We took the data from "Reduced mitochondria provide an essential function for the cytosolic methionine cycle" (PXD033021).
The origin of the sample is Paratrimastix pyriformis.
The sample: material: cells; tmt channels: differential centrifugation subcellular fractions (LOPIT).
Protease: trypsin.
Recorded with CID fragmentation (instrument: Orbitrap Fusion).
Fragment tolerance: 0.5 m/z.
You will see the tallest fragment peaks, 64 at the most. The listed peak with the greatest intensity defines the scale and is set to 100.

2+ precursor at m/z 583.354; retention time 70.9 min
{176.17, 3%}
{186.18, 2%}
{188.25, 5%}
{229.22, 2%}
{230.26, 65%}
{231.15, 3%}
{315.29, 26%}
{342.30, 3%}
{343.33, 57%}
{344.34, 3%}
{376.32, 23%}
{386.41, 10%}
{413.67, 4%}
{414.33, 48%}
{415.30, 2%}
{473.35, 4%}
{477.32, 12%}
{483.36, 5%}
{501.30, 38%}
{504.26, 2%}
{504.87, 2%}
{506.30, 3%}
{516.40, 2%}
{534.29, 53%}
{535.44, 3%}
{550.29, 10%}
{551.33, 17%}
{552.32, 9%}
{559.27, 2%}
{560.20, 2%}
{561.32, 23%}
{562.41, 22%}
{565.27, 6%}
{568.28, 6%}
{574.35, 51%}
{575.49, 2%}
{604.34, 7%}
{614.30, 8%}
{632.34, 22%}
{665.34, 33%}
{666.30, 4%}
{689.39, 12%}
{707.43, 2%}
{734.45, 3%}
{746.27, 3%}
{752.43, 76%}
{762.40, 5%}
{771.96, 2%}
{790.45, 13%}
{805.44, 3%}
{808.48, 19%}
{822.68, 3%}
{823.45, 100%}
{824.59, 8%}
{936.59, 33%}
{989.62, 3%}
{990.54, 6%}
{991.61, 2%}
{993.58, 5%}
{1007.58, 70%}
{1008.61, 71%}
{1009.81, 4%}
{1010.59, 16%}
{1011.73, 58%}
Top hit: (+229.16)-LASMGTK(+229.16) (very strong)
PTMs: a TMT 6/10/11-plex tag on the N-terminus and a TMT 6/10/11-plex tag on K7; Calculated monoisotopic mass: 1164.6942 Da; Share of listed intensity explained: 56%; Backbone bonds with an ion: 6 of 6; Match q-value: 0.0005; Protein: Oxidoreductase (PAPYR_10855, A0ABQ8U529); Residues: 51-57; Protein's organism: Paratrimastix pyriformis; Neutral mass: 1164.693 Da
Assignments: {"315.29": "a1", "343.33": "b1", "376.32": "y1", "386.41": "a2", "414.33": "b2", "415.30": "b2+i", "473.35": "a3", "477.32": "y2", "483.36": "b3-18", "501.30": "b3", "534.29": "y3", "535.44": "y3+i", "574.35": "precursor-18(2+)", "604.34": "a4", "614.30": "b4-18", "632.34": "b4", "665.34": "y4", "666.30": "y4+i", "689.39": "b5", "734.45": "y5-18", "752.43": "y5", "762.40": "a6", "790.45": "b6", "805.44": "y6-18", "823.45": "y6", "824.59": "y6+i"}